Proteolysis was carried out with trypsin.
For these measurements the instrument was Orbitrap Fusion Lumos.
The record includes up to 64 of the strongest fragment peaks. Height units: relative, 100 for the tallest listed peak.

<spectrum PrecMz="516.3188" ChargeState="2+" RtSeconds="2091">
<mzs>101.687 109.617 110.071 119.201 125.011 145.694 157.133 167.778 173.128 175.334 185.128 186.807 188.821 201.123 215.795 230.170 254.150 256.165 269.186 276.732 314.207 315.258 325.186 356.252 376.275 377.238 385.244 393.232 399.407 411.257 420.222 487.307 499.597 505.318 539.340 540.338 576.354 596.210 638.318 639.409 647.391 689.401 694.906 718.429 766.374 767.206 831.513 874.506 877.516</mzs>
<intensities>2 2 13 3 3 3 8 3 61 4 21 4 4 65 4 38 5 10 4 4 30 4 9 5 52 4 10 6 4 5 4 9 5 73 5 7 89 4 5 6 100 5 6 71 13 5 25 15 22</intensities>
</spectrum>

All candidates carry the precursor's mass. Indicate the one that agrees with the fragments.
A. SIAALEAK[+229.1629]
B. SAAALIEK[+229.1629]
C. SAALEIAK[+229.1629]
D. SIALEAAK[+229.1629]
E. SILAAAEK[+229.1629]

Chosen: E (SILAAAEK[+229.1629]). Matched b and y ions stand at 4 for A, 2 for B, 1 for C, 5 for D and 9 for E.

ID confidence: near certain, 99%
Fragment matches:
LA-CO internal 157.133
a2 173.128
LA internal 185.128
b2 201.123
intact tag 230.170
LAA internal 256.165
b3 314.207
y1 376.275
b4 385.244
y2-H2O 487.307
y2 505.318
y3 576.354
y4 647.391
y5 718.429
y6 831.513